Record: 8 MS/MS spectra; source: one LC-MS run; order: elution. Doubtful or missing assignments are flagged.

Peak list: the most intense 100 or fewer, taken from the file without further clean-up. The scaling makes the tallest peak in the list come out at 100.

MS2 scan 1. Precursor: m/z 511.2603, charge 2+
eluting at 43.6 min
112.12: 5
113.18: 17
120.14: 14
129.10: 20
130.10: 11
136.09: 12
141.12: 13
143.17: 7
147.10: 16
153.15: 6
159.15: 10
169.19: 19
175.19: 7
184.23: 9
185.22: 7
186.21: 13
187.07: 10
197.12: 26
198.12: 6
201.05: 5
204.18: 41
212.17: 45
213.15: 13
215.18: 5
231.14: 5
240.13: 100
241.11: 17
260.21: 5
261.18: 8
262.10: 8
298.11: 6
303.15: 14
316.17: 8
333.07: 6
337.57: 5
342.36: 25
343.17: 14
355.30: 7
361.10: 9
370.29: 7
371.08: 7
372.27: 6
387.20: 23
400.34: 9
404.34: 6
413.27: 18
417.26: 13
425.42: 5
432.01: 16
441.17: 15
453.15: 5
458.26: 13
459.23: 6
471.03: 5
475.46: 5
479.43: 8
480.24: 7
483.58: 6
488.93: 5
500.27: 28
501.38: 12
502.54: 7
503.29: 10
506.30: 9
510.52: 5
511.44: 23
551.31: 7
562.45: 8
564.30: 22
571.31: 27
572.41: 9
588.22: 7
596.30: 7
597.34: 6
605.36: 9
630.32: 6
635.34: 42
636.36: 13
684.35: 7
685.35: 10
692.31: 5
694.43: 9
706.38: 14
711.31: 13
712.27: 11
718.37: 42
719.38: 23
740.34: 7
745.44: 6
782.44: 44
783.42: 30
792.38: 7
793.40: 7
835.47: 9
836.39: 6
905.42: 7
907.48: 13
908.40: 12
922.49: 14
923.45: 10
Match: (+26.02)-VNFAM(+15.99)NVGK - 0.70 or something else - 0.30
Measured neutral mass: 1020.506 Da
Peaks accounted for: [(147.10, "y1"), (204.18, "y2"), (303.15, "y3"), (417.26, "y4"), (564.30, "y5"), (635.34, "y6"), (782.44, "y7"), (240.13, "b2"), (387.20, "b3"), (458.26, "b4"), (605.36, "b5"), (129.10, "y1-H2O"), (186.21, "y2-H2O"), (370.29, "b3-NH3"), (588.22, "b5-NH3"), (212.17, "a2"), (120.14, "imm F"), (636.36, "y6 isotope")]

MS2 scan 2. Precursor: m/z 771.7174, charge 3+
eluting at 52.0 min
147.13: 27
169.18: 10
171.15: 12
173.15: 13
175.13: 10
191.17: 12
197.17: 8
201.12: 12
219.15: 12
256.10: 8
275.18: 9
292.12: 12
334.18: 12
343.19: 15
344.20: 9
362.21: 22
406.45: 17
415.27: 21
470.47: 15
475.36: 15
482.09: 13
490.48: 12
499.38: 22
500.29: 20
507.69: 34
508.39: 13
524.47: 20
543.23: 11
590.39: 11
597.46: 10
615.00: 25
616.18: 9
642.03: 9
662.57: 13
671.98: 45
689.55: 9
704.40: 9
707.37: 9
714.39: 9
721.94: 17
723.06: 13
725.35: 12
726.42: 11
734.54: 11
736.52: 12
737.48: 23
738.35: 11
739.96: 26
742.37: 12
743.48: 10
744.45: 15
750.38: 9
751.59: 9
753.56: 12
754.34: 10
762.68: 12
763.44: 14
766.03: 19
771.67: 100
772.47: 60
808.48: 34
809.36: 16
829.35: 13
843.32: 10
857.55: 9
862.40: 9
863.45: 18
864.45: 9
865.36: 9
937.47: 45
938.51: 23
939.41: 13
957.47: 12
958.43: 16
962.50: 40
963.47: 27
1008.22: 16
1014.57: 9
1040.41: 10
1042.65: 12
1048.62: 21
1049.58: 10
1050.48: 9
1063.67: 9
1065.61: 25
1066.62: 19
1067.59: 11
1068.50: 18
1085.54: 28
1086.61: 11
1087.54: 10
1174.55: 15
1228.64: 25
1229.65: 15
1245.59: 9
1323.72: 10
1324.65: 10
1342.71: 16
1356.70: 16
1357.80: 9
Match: (+42.01)-KQTIDNSQGAYQEAFDISKK - 0.85 or something else - 0.15
From protein: 14-3-3 protein theta (YWHAQ, P27348)
Measured neutral mass: 2312.130 Da
Stretches of unproven order: T3-D5
Peaks accounted for: [(147.13, "y1"), (275.18, "y2"), (362.21, "y3"), (475.36, "y4"), (590.39, "y5"), (737.48, "y6"), (808.48, "y7"), (937.47, "y8"), (1065.61, "y9"), (1228.64, "y10"), (615.00, "y10 2+"), (1356.70, "y12"), (843.32, "y15 2+"), (1008.22, "y18 2+"), (171.15, "b1"), (742.37, "b6"), (829.35, "b7"), (415.27, "b7 2+"), (1014.57, "b9"), (507.69, "b9 2+"), (1085.54, "b10"), (543.23, "b10 2+"), (753.56, "b13 2+"), (862.40, "b15 2+"), (725.35, "b6-NH3"), (714.39, "a6"), (957.47, "b8 or y17 2+"), (766.03, "precursor-H2O 3+"), (738.35, "y6 isotope"), (809.36, "y7 isotope"), (938.51, "y8 isotope"), (1066.62, "y9 isotope"), (1086.61, "b10 isotope"), (1229.65, "y10 isotope"), (1357.80, "y12 isotope")]

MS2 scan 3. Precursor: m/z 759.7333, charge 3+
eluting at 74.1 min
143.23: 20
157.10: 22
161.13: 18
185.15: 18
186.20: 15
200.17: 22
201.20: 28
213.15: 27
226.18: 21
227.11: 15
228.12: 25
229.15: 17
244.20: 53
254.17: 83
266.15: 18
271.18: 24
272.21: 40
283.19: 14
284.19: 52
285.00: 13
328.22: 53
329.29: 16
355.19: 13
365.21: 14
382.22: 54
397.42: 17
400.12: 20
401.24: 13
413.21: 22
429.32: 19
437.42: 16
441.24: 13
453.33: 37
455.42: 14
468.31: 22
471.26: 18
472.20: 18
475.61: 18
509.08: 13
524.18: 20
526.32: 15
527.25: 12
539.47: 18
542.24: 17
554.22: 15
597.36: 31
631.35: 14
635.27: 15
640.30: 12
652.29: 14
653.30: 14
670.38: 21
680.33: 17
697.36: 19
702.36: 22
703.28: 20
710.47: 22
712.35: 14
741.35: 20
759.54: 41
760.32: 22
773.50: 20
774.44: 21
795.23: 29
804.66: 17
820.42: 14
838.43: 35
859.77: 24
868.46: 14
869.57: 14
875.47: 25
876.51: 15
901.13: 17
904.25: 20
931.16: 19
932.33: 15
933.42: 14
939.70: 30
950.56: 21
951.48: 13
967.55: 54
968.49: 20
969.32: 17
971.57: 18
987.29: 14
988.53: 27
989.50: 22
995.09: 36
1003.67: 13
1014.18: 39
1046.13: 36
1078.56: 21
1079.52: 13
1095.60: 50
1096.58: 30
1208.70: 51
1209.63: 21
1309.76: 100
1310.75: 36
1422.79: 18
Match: (+42.01)-TQQAAQANITLQEQIEAIHK - 0.50 or something else - 0.50
Measured neutral mass: 2276.178 Da
Peaks accounted for: [(284.19, "y2"), (397.42, "y3"), (468.31, "y4"), (597.36, "y5"), (710.47, "y6"), (838.43, "y7"), (967.55, "y8"), (1095.60, "y9"), (1208.70, "y10"), (1309.76, "y11"), (1422.79, "y12"), (804.66, "y14 2+"), (868.46, "y15 2+"), (904.25, "y16 2+"), (939.70, "y17 2+"), (1003.67, "y18 2+"), (272.21, "b2"), (400.12, "b3"), (471.26, "b4"), (542.24, "b5"), (670.38, "b6"), (741.35, "b7"), (266.15, "y2-H2O"), (1078.56, "y9-NH3"), (254.17, "b2-H2O"), (382.22, "b3-H2O"), (652.29, "b6-H2O"), (526.32, "b10-H2O 2+"), (988.53, "b18-H2O 2+"), (244.20, "a2"), (950.56, "y8-NH3 or b9-H2O"), (1079.52, "y9-NH3 isotope"), (1096.58, "y9 isotope"), (1209.63, "y10 isotope"), (1310.75, "y11 isotope")]

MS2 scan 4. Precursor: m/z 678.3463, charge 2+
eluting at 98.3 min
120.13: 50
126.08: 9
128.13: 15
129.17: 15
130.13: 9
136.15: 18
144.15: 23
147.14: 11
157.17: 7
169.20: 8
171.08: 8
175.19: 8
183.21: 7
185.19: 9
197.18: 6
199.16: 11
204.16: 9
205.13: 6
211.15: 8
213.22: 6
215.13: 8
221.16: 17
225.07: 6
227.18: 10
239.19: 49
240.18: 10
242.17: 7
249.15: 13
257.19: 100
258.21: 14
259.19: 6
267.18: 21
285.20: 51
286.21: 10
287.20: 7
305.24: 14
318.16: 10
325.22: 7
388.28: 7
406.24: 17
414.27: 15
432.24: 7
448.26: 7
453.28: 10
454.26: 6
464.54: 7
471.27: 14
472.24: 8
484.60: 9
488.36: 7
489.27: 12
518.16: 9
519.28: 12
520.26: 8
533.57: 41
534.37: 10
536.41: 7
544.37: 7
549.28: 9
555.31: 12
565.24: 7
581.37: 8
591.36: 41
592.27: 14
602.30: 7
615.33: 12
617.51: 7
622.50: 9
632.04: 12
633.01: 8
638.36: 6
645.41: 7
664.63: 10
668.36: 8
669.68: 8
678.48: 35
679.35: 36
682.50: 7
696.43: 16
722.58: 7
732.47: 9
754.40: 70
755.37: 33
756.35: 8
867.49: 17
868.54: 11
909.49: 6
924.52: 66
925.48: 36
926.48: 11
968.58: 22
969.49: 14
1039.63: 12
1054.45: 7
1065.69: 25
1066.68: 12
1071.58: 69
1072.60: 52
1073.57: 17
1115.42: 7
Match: (+42.01)-EIFGLYGQTTGK - 0.75 or something else - 0.25
Measured neutral mass: 1354.678 Da
Peaks accounted for: [(147.14, "y1"), (204.16, "y2"), (305.24, "y3"), (406.24, "y4"), (591.36, "y6"), (754.40, "y7"), (867.49, "y8"), (924.52, "y9"), (1071.58, "y10"), (536.41, "y10 2+"), (285.20, "b2"), (432.24, "b3"), (489.27, "b4"), (602.30, "b5"), (129.17, "y1-H2O"), (388.28, "y4-H2O"), (267.18, "b2-H2O"), (414.27, "b3-H2O"), (471.27, "b4-H2O"), (144.15, "a1"), (257.19, "a2"), (120.13, "imm F"), (136.15, "imm Y"), (592.27, "y6 isotope"), (755.37, "y7 isotope"), (868.54, "y8 isotope"), (925.48, "y9 isotope"), (1072.60, "y10 isotope")]

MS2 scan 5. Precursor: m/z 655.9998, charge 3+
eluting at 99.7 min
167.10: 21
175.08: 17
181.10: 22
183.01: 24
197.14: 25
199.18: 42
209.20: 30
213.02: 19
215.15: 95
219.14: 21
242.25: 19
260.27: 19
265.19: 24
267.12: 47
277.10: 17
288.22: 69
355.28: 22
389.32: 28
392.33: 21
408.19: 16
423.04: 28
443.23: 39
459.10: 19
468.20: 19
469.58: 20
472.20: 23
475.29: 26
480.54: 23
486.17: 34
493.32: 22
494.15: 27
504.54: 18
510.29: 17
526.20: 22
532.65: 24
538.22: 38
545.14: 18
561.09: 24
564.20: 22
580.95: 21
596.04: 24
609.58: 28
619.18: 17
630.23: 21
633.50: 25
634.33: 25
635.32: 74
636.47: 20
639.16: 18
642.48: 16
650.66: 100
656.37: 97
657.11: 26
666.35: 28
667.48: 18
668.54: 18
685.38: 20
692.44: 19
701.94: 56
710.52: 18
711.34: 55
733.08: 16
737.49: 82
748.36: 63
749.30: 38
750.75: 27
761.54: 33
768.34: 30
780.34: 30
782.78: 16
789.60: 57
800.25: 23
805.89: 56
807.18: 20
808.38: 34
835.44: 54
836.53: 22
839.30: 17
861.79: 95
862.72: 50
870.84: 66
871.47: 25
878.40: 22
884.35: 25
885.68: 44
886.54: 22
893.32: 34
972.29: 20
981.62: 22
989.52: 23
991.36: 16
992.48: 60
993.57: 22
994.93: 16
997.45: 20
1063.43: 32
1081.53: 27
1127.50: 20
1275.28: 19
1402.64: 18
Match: (+42.01)-ALEHAFQLEHIMDLTR - 0.70 or something else - 0.30
Measured neutral mass: 1964.978 Da
Peaks accounted for: [(175.08, "y1"), (389.32, "y3"), (635.32, "y5"), (748.36, "y6"), (885.68, "y7"), (443.23, "y7 2+"), (1127.50, "y9"), (1402.64, "y11"), (701.94, "y11 2+"), (737.49, "y12 2+"), (805.89, "y13 2+"), (870.84, "y14 2+"), (493.32, "b4"), (711.34, "b6"), (839.30, "b7"), (1081.53, "b9"), (666.35, "b11 2+"), (789.60, "b13 2+"), (209.20, "b2-H2O"), (475.29, "b4-H2O"), (199.18, "a2"), (564.20, "b5 or y9 2+"), (636.47, "y5 isotope"), (749.30, "y6 isotope"), (886.54, "y7 isotope")]

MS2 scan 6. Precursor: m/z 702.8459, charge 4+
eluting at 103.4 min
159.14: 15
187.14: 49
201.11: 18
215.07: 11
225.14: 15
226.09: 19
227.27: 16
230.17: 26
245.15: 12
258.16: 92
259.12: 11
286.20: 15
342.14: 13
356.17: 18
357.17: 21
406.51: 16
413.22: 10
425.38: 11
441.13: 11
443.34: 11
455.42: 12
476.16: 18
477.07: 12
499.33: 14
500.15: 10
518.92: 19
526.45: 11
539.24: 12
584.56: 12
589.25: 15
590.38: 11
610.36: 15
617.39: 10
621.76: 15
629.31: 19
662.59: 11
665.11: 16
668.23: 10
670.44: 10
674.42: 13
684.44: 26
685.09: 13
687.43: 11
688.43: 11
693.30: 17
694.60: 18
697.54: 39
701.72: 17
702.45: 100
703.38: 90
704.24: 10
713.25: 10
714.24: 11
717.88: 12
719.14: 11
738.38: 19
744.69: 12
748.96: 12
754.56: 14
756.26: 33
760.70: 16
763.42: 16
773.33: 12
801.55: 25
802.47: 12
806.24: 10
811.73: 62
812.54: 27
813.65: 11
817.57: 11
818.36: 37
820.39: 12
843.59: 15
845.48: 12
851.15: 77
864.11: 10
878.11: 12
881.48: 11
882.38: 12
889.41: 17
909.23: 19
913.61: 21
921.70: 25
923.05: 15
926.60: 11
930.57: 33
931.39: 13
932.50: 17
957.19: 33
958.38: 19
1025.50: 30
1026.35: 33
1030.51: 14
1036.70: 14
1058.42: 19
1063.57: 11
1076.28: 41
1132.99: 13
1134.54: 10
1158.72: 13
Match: AWVWNTHADFADEC(+125.05)PKPELLAIR picked at isotope +1 - 0.99
Measured neutral mass: 2807.354 Da (M+1 peak)
Stretches of unproven order: A1-W2, A8-D9, F10-D12, E13-C14, P15-K16, P17-R23
Peaks accounted for: [(811.73, "y7"), (1036.70, "y9"), (697.54, "y11 2+"), (864.11, "y14 2+"), (957.19, "y16 2+"), (1025.50, "y17 2+"), (1076.28, "y18 2+"), (1132.99, "y19 2+"), (851.15, "y21 3+"), (258.16, "b2"), (357.17, "b3"), (230.17, "a2"), (921.70, "y15 2+ or y8-H2O"), (159.14, "imm W"), (812.54, "y7 isotope")]

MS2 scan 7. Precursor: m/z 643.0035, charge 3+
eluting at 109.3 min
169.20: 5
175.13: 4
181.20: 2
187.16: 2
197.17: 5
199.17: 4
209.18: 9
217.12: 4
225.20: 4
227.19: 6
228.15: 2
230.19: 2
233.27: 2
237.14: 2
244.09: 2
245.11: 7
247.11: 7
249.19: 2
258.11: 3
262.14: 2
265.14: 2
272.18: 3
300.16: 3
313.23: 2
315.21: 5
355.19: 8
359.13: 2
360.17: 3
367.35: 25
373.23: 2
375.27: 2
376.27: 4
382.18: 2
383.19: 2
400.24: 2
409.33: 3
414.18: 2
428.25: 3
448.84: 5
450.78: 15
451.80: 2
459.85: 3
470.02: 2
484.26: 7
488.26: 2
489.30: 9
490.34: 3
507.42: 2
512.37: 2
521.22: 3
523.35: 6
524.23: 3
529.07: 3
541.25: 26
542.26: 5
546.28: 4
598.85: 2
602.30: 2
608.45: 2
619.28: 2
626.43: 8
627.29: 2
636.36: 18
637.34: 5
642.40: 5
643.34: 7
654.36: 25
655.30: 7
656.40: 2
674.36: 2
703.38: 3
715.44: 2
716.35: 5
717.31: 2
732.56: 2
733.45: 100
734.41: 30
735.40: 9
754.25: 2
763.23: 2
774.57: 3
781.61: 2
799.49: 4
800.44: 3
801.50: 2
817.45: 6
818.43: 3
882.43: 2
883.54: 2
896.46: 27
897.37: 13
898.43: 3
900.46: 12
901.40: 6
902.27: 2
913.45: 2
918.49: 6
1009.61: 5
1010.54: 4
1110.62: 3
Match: (+42.01)-LAQEGIYTLYPFINSR - 0.85 or something else - 0.15
Measured neutral mass: 1925.989 Da
Stretches of unproven order: L1-A2, N14-S15
Peaks accounted for: [(175.13, "y1"), (376.27, "y3"), (489.30, "y4"), (636.36, "y5"), (733.45, "y6"), (367.35, "y6 2+"), (896.46, "y7"), (1009.61, "y8"), (1110.62, "y9"), (227.19, "b2"), (355.19, "b3"), (484.26, "b4"), (541.25, "b5"), (654.36, "b6"), (817.45, "b7"), (918.49, "b8"), (716.35, "y6-NH3"), (209.18, "b2-H2O"), (900.46, "b8-H2O"), (450.78, "b8-H2O 2+"), (199.17, "a2"), (490.34, "y4 isotope"), (542.26, "b5 isotope"), (637.34, "y5 isotope"), (655.30, "b6 isotope"), (717.31, "y6-NH3 isotope"), (734.41, "y6 isotope"), (818.43, "b7 isotope"), (897.37, "y7 isotope"), (901.40, "b8-H2O isotope"), (1010.54, "y8 isotope")]

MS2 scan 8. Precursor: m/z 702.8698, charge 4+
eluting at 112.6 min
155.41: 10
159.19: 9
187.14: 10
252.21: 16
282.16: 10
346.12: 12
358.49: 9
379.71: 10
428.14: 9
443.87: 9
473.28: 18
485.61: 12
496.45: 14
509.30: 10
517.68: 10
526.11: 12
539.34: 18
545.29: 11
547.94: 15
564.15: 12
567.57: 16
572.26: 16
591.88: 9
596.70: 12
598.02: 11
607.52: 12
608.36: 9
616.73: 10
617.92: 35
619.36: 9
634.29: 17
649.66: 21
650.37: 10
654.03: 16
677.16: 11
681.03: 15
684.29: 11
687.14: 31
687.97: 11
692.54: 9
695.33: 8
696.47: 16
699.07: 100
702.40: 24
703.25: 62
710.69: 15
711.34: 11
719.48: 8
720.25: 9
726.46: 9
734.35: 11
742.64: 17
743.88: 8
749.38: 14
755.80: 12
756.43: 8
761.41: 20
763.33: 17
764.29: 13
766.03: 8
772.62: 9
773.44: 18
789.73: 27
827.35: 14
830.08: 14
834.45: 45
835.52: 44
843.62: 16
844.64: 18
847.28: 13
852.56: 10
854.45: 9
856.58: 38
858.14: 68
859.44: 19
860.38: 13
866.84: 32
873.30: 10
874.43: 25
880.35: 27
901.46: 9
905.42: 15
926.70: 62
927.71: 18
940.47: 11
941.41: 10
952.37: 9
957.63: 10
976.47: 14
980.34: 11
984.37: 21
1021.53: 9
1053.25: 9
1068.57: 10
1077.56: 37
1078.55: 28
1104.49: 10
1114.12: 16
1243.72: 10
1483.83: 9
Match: (+42.01)-KATAAVIFLHGLGDTGHGWAEAFAGIR - 0.15 or K(+42.01)ATAAVIFLHGLGDTGHGWAEAFAGIR - 0.15 or something else - 0.70
Measured neutral mass: 2807.450 Da
Peaks accounted for under the best match: [(634.29, "y6"), (763.33, "y7"), (834.45, "y8"), (1077.56, "y10"), (687.14, "y13 2+"), (858.14, "y17 2+"), (926.70, "y18 2+"), (617.92, "y18 3+"), (856.58, "y25 3+"), (844.64, "b8"), (957.63, "b9"), (866.84, "b17 2+"), (545.29, "y5-H2O"), (159.19, "imm W"), (1078.55, "y10 isotope")]

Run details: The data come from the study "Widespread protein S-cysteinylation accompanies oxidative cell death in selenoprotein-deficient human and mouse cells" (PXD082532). The study covers Homo sapiens and Mus musculus. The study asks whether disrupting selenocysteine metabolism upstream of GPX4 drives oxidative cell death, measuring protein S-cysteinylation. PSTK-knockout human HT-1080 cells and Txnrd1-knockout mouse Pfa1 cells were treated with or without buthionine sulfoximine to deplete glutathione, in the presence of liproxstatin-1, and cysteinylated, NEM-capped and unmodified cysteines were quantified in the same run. Recorded for this sample: extract: in-gel tryptic digest. Peptides were produced with trypsin as the protease. Mass spectrometer Orbitrap Fusion Lumos, fragmentation HCD. Fragment tolerance: 0.5 m/z.